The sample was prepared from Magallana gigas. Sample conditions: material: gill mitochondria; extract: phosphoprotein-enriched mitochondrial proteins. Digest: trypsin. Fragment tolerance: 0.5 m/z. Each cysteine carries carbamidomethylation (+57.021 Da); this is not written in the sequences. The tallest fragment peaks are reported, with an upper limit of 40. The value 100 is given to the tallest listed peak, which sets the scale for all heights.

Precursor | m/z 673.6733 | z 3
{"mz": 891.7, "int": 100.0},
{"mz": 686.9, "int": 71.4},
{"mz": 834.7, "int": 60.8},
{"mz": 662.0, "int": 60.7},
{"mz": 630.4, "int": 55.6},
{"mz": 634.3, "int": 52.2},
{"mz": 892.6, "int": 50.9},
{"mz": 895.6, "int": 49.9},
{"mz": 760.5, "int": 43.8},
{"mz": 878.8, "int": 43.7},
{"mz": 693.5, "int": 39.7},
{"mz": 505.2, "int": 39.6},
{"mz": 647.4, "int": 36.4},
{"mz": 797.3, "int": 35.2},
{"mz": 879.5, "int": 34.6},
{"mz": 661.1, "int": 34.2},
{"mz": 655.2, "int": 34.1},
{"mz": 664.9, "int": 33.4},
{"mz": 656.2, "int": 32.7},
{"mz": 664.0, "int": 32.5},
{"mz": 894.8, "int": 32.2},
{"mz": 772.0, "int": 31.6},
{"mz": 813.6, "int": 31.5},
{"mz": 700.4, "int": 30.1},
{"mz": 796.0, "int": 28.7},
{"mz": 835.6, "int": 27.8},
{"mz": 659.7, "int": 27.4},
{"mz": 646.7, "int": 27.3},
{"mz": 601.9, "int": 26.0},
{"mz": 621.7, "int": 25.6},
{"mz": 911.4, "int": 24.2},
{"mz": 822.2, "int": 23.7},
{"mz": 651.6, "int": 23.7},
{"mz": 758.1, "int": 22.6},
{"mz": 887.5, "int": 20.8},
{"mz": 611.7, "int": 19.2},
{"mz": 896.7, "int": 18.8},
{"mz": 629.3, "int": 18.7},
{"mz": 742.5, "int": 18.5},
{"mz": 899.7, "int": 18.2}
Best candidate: YVLTGLLGYQNYEAQMR (confident, 99%)
Formula: C91H139N23O27S
Calculated monoisotopic mass: 2017.9931 Da
Share of listed intensity explained: 40%
Cleavages seen: 9 of 16
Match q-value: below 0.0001
Order not fixed by the main ion series: Y1-V2, L3-T4, G5-L6, Y9-Q10, A14-R17
Peak assignments:
mz,ion
505.2,y(4)
634.3,y(5)
797.3,y(6)
911.4,y(7)
601.9,y(9)^2+
630.4,y(10)^2+
686.9,y(11)^2+
772.0,y(13)^2+
878.8,y(15)^2+
647.4,b(6)
760.5,b(7)
611.7,b(11)^2+
693.5,b(12)^2+
758.1,b(13)^2+
629.3,b(6)-H2O
742.5,b(7)-H2O